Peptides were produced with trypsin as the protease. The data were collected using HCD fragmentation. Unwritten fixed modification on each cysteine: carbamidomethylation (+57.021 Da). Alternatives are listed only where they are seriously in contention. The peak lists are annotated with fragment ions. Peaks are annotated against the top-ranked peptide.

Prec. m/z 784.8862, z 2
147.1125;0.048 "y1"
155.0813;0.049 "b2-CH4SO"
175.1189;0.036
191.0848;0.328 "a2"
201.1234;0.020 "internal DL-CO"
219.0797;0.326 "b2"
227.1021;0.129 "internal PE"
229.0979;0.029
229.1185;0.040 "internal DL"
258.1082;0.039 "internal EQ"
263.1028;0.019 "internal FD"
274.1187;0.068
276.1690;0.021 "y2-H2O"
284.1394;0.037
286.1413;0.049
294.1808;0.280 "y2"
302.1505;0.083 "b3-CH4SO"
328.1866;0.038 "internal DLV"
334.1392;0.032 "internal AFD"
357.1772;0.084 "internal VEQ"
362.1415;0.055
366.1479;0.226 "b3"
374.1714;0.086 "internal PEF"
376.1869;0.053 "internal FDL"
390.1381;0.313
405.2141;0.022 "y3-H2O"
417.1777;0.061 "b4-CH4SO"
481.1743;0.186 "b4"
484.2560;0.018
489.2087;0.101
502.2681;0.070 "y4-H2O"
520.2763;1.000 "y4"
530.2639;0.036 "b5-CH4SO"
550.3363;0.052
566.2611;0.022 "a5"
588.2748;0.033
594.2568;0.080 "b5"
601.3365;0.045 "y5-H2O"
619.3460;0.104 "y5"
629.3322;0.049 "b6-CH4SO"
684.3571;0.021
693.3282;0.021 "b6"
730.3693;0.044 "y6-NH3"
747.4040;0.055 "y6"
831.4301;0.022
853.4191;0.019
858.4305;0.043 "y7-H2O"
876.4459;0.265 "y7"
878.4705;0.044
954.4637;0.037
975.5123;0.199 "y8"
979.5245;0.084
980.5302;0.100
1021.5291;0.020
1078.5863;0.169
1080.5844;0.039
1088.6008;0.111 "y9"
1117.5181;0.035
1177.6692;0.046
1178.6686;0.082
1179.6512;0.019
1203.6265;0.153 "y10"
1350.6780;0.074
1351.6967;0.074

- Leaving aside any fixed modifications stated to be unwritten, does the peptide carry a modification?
  Yes, this peptide has oxidation on M1.

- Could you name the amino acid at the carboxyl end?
  K (lysine).

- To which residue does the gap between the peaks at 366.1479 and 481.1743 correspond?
  Difference 115.0264, in line with aspartate (D) (residue mass 115.0269).

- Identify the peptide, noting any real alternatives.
  M[+15.9949]AFDLVEQVPEFK [firm]